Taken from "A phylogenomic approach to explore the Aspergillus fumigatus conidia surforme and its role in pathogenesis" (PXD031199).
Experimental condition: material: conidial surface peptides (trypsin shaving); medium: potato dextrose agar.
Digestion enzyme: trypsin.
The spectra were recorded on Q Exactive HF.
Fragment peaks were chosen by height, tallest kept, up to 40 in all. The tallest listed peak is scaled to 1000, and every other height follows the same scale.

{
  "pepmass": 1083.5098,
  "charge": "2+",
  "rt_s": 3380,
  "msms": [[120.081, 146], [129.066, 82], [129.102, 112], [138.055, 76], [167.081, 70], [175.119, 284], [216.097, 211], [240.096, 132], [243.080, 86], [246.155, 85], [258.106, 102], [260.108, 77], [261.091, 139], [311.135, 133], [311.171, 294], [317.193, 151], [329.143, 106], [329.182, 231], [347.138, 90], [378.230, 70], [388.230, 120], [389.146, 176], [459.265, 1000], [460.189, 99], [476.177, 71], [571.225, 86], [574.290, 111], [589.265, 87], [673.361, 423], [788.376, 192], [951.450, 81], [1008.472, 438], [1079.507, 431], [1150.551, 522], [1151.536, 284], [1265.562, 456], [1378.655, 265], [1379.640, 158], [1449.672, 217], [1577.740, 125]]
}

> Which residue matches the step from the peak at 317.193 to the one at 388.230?
The two peaks differ by 71.037; this matches alanine (A), residue mass 71.037.

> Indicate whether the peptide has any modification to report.
No modification to report.

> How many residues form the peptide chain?
The peptide has 21 residues.

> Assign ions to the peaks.
  129.066 internal AG
  175.119 y1
  216.097 internal SQ
  240.096 internal EQ-H2O
  243.080 internal ME-H2O
  246.155 y2
  258.106 internal EQ
  260.108 internal QM
  261.091 internal ME
  311.135 internal EQA-H2O
  311.171 b3-H2O
  317.193 y3
  329.143 internal EQA
  329.182 b3
  347.138 internal SQM
  388.230 y4
  389.146 internal QME
  459.265 y5
  476.177 internal SQME
  574.290 y6
  589.265 b5
  673.361 y7
  951.450 y9
  1008.472 y10
  1079.507 y11
  1150.551 y12
  1265.562 y13
  1449.672 y15
  1577.740 y16

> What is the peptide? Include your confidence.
{"LSQMEQALDAAGYDVDAAAAR": 0.99}

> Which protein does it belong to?
Nucleolar GTP-binding protein 1 (Aud_001113, A0A8H3P3B2, Aspergillus udagawae), residues 527 to 547; number of other genes with the same peptide: 4.

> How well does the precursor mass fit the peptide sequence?
The calculated value is m/z 1083.5102, and the resulting error is -0.4 ppm.

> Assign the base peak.
m/z 459.265 = y5; the last 5 residues (AAAAR), charge 1+.